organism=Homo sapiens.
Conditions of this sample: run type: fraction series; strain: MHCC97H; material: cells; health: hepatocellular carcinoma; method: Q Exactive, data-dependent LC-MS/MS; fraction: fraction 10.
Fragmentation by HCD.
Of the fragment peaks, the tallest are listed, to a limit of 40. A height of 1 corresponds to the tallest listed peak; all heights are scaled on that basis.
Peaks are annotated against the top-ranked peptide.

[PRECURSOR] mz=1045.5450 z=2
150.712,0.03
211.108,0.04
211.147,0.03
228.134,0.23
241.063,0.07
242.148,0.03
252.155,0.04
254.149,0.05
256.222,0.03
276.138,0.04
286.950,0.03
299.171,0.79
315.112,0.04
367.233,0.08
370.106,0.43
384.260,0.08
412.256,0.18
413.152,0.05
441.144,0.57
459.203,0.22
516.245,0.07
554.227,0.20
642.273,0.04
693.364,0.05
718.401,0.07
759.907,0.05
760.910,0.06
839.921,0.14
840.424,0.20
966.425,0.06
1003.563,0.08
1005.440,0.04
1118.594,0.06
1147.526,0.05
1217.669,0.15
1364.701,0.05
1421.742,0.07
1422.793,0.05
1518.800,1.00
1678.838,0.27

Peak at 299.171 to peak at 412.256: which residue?
That is a gap of 113.085, so it matches leucine or isoleucine (L/I) (residue mass 113.084).

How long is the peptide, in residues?
Its length is 19 residues.

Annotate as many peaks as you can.
718.401 is y(6), 1003.563 is y(9) +TAI, 1118.594 is y(10) +N(deam), 1217.669 is y(11) +V, 1421.742 is y(13) +GF, 1518.800 is y(14) +P, 759.907 is y(14) 2+, 1678.838 is y(15) +C(cam), 839.921 is y(15) 2+, 228.134 is b(2) +LN, 299.171 is b(3) +A, 412.256 is b(4) +I, 211.108 is b(2)-NH3, 384.260 is a(4), 315.112 is int. C(cam)PG, 459.203 is int. NAIC(cam), 516.245 is int. PGFVN(deam), 840.424 is y(15) 2+ M+1

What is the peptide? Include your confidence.
1. LNAIC(cam)PGFVN(deam)TAILESIEK	99%

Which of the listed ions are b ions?
b2, b3 and b4.